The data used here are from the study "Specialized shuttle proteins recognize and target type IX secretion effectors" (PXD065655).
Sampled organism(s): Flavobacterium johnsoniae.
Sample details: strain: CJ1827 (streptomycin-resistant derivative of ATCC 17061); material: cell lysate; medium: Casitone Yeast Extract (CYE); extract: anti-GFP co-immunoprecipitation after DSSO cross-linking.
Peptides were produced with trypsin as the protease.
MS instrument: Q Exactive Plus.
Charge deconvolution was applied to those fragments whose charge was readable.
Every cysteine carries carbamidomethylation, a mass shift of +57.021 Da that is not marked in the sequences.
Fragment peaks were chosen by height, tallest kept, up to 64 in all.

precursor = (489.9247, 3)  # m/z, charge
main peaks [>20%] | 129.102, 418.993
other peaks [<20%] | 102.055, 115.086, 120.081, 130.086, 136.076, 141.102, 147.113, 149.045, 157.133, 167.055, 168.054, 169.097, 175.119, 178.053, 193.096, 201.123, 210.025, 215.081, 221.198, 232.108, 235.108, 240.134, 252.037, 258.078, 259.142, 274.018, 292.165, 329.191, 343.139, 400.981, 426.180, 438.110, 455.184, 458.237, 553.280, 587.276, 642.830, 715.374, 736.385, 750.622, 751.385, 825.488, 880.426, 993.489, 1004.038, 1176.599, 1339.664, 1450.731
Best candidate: KYALNYKEEGPR, high
Modified residues: none | Formula: C66H102N18O20 | Calculated mass: 1466.7518 Da | Mass error: +0.3 ppm | Intensity explained: 16% | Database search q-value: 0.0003 | Protein match: S1/P1 Nuclease (SAMN05444388_110104, A0A1M5SRC4) | Residues: 62-73 | Observed mass: 1466.752 Da | Stretches of unproven order: L4-Y6, G10-P11
Fragment annotation: 102.06 imm E | 136.08 imm Y | 175.12 y_1 | 292.17 b_2 | 329.19 y_3 | 458.24 y_4 | 553.28 y_9^2 | 587.28 y_5 | 715.37 y_6 | 993.49 b_8-NH3 | 1176.60 y_10 | 1339.66 y_11